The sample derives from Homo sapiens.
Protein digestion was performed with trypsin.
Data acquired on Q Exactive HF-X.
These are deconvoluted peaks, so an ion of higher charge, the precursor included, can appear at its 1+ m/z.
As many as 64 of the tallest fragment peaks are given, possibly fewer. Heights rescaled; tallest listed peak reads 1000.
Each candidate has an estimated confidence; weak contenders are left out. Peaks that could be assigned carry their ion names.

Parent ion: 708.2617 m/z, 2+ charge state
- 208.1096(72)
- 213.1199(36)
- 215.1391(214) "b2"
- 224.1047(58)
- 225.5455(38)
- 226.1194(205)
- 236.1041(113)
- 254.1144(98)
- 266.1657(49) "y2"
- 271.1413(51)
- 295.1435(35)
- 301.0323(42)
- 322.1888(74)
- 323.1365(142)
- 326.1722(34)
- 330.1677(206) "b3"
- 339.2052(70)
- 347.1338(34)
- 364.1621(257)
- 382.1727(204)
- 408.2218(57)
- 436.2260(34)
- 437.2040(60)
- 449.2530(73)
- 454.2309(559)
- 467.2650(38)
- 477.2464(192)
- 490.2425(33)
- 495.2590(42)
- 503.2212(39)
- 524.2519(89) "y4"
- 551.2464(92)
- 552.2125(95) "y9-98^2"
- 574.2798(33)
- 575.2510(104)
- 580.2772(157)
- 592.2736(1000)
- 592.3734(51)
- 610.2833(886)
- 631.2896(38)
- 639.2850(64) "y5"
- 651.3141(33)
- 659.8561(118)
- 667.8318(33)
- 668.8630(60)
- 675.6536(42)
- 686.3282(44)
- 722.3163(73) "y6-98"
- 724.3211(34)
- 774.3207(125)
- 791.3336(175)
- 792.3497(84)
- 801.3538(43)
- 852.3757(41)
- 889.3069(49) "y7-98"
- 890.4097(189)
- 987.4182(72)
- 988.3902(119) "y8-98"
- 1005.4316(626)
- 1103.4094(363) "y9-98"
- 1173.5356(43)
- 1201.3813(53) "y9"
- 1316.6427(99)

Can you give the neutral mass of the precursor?
That works out to 1414.509 Da: (m/z − 1.00728) × 2.

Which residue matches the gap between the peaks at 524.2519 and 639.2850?
Subtraction gives 115.0331, which matches the residue mass of aspartate (D) (115.0269).

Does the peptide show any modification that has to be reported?
Yes, this peptide has phosphorylation on S5, phosphorylation on T6 and a SILAC label on K11.

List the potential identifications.
TLDVS[Phospho]T[Phospho]DEEDK[Label:2H(4)]
Probability: 99%

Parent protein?
Intron Large complex component GCFC2 (GCFC2, P16383), residues 92 to 102.

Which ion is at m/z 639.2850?
m/z 639.2850 represents y5, namely the last 5 residues (DEEDK), charge 1+.

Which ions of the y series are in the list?
y2, y4, y5 and y9.